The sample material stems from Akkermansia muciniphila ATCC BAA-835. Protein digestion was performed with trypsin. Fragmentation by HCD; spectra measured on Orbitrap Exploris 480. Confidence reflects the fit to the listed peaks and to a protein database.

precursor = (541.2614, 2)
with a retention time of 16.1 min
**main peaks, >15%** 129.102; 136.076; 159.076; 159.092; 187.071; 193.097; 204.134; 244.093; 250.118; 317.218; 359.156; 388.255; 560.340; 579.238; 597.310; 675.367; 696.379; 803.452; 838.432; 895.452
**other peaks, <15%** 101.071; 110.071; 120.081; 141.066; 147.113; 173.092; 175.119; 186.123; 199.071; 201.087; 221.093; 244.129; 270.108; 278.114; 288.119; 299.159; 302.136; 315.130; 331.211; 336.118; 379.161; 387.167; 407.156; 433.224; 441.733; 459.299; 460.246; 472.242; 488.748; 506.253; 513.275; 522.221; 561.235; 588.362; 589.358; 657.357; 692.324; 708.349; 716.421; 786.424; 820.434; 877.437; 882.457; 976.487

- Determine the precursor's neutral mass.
  1080.508 Da, i.e. (m/z − 1.00728) × 2.

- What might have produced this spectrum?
  #1 DAGYDTAAIGK, near certain

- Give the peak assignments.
  129.102,y1-H2O
136.076,Imm-Y
147.113,y1
159.076,a2
173.092,TA internal
186.123,y2-H2O
187.071,b2
193.097,GY-CO internal
204.134,y2
221.093,GY internal
244.093,b3
244.129,TAA internal
270.108,DTA-H2O internal
288.119,DTA internal
317.218,y3
336.118,GYD internal
359.156,DTAA internal
379.161,a4
388.255,y4
407.156,b4
560.340,y6
657.357,y7-H2O
675.367,y7
838.432,y8
877.437,y9-H2O
895.452,y9

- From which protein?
  Sulfatase (Amuc_0451, B2UNH7), residues 137 to 147.